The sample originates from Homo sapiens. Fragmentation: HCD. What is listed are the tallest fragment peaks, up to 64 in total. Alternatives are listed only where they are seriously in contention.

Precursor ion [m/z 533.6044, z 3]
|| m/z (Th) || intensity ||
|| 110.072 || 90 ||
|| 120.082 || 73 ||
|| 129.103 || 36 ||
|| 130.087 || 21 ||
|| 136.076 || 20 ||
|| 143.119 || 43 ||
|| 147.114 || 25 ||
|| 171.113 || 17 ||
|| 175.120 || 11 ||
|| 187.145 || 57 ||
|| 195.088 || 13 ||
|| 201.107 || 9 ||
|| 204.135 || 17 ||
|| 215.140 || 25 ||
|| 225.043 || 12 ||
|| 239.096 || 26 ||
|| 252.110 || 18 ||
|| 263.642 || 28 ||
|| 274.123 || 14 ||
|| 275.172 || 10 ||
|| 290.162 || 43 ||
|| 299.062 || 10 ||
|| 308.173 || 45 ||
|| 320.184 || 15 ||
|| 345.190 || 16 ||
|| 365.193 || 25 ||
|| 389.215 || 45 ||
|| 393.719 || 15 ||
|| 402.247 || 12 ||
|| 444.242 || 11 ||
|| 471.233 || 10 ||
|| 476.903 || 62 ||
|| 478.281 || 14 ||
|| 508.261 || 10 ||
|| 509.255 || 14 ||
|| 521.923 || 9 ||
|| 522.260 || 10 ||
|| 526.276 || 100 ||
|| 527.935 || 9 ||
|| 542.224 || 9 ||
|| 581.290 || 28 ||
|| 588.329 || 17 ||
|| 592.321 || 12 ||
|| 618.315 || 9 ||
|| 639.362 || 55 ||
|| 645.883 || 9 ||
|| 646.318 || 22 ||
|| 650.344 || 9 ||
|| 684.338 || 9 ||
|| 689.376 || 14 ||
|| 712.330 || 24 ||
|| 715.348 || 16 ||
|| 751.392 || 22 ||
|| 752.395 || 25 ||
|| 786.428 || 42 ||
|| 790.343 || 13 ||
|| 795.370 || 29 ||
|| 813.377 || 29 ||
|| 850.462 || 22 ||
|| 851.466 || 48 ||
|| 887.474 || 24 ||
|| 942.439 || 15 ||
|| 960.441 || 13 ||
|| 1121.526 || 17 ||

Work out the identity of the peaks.
147.114 = y1, 204.135 = y2, 275.172 = y3, 389.215 = y4, 526.276 = y5, 263.642 = y5^2+, 639.362 = y6, 320.184 = y6^2+, 786.428 = y7, 393.719 = y7^2+, 887.474 = y8, 444.242 = y8^2+, 646.318 = y11^2+, 308.173 = b3, 581.290 = b5, 712.330 = b6, 813.377 = b7, 960.441 = b8, 129.103 = y1-H2O, 130.087 = y1-NH3, 290.162 = b3-H2O, 795.370 = b7-H2O, 942.439 = b8-H2O, 684.338 = a6, 527.935 = precursor-NH3^3+, 143.119 = int(GI-CO), 171.113 = int(GI), 195.088 = int(HG), 252.110 = int(HN), 274.123 = int(IC[Carbamidomethyl]), 365.193 = int(LHN), 110.072 = imm(H), 120.082 = imm(F)

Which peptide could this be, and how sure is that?
#1 LHGIC[Carbamidomethyl]MTFLHNAGK | 0.90
#2 LGHIC[Carbamidomethyl]MTFLHNAGK | 0.10

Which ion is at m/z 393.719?
The m/z 393.719 peak is y7^2+, meaning the last 7 residues (FLHNAGK), charge 2+.

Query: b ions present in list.
b3, b5, b6, b7 and b8.

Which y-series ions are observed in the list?
y1, y2, y3, y4, y5, y6, y7, y8 and y11.

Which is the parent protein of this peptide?
Stanniocalcin-2 (STC2, O76061), residues 81 to 94.